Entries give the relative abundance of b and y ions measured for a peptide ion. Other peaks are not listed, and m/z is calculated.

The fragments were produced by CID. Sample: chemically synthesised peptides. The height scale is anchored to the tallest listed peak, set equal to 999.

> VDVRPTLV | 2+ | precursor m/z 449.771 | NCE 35
781.46(999) "b7"
391.23(989) "b7++"
684.44(509) "y6"
429.27(380) "y4"
470.27(380) "b4"
215.10(240) "b2"
668.37(210) "b6"
585.37(200) "y5"
799.47(130) "y7"
231.17(90) "y2"
314.17(50) "b3"
567.32(50) "b5"
400.24(30) "y7++"
332.22(20) "y3"
334.69(20) "b6++"
342.72(20) "y6++"

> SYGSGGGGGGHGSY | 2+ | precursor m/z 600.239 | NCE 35
949.38(999) "y12"
805.32(549) "y10"
475.19(470) "y12++"
509.20(440) "b6"
748.30(270) "y9"
251.10(250) "b2"
892.35(240) "y11"
691.28(210) "y8"
466.19(170) "b12++"
931.37(150) "b12"
556.72(130) "y13++"
577.24(130) "y6"
634.26(120) "y7"
308.12(90) "b3"
395.16(90) "b4"
1018.40(80) "b13"
452.18(70) "b5"
874.34(70) "b11"
566.22(50) "b7"
182.08(40) "y1"
403.16(40) "y10++"
520.22(40) "y5"
446.68(30) "y11++"
463.19(30) "y4"
326.13(20) "y3"
269.11(10) "y2"
680.26(10) "b9"
737.28(10) "b10"

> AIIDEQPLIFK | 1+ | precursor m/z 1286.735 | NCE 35
617.40(999) "y5"
880.48(380) "b8"
874.50(370) "y7"
993.56(290) "b9"
670.34(140) "b6"
767.39(130) "b7"
989.53(130) "y8"
1140.63(120) "b10"
1102.61(100) "y9"
542.28(90) "b5"
407.27(80) "y3"
745.46(70) "y6"
520.35(30) "y4"
413.24(20) "b4"

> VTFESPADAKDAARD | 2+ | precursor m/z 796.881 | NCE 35
1029.50(999) "y10"
696.82(659) "y13++"
746.38(480) "y7"
1116.53(430) "y11"
558.77(390) "y11++"
747.35(270) "y14++"
432.22(250) "y4"
730.36(220) "b14++"
547.25(180) "y5"
1161.54(170) "b11"
515.25(160) "y10++"
861.41(120) "y8"
623.29(100) "y12++"
675.34(100) "y6"
847.38(100) "b8"
1245.57(80) "y12"
932.44(70) "y9"
564.27(60) "b5"
1392.64(60) "y13"
477.23(50) "b4"
732.36(30) "b7"
918.42(30) "b9"
361.18(20) "y3"
431.21(20) "y8++"
466.73(20) "y9++"
1046.52(20) "b10"
1232.58(20) "b12"
1303.62(20) "b13"
290.15(10) "y2"

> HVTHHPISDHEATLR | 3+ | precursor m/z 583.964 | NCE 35
757.38(999) "y13++"
569.80(949) "y10++"
612.30(280) "b5"
638.33(240) "y11++"
1138.59(240) "y10"
928.45(230) "y8"
726.39(220) "y6"
512.75(210) "b9++"
237.13(200) "b2"
806.91(160) "y14++"
460.29(140) "y4"
411.72(120) "b7++"
706.86(120) "y12++"
475.24(110) "b4"
645.80(110) "b11++"
363.70(100) "y6++"
306.65(60) "b5++"
464.73(60) "y8++"
788.39(60) "b14++"
841.42(50) "y7"
1024.50(50) "b9"
355.18(40) "b6++"
455.24(40) "b8++"
589.33(40) "y5"
175.12(30) "y1"
389.25(30) "y3"
521.27(30) "y9++"
822.44(30) "b7"
1041.53(30) "y9"
238.12(20) "b4++"
338.18(20) "b3"
421.21(20) "y7++"
681.32(20) "b12++"
1275.64(20) "y11"
731.84(10) "b13++"

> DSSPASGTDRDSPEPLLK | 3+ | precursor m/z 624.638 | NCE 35
791.91(999) "y15++"
835.42(346) "y16++"
664.35(133) "y12++"
707.86(133) "y13++"
588.74(67) "b12++"
743.38(67) "y14++"
545.22(53) "b6"
696.43(53) "y6"
783.46(40) "y7"
290.10(13) "b3"
348.72(13) "y6++"
635.84(13) "y11++"

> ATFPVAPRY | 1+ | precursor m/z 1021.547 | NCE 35
840.47(999) "b8"
702.39(519) "y6"
435.24(270) "y3"
849.46(270) "y7"
506.27(210) "y4"
587.32(180) "b6"
516.28(80) "b5"
417.21(50) "b4"
684.37(40) "b7"
950.51(40) "y8"
320.16(30) "b3"
605.34(30) "y5"

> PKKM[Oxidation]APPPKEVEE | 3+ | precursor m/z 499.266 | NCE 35
674.87(999) "b12++"
610.35(210) "b11++"
730.36(170) "y6"
462.74(160) "y8++"
383.72(140) "b7++"
335.19(120) "b6++"
827.41(110) "y7"
633.31(90) "y5"
572.32(80) "b5"
635.82(70) "y11++"
148.06(30) "y1"
432.24(30) "b8++"
669.38(30) "b6"
924.47(30) "y8"
226.15(20) "b2"
286.66(20) "b5++"
376.17(20) "y3"
414.21(20) "y7++"
560.81(20) "b10++"
365.68(10) "y6++"
699.87(10) "y12++"
766.43(10) "b7"

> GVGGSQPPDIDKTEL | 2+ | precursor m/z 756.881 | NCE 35
1027.53(999) "y9"
691.33(539) "b14++"
678.84(430) "y13++"
605.31(130) "y5"
486.23(120) "b6"
718.40(110) "y6"
908.45(90) "b10"
626.81(80) "b13++"
728.37(70) "y14++"
930.48(70) "y8"
1023.47(70) "b11"
1151.57(70) "b12"
1252.62(60) "b13"
514.27(50) "y9++"
583.28(50) "b7"
680.34(50) "b8"
490.29(40) "y4"
650.33(40) "y12++"
795.36(40) "b9"
576.29(30) "b12++"
578.30(30) "y10++"
362.19(20) "y3"
833.43(20) "y7"
1155.59(20) "y10"
1356.66(20) "y13"
358.17(10) "b5"
465.74(10) "y8++"
1242.62(10) "y11"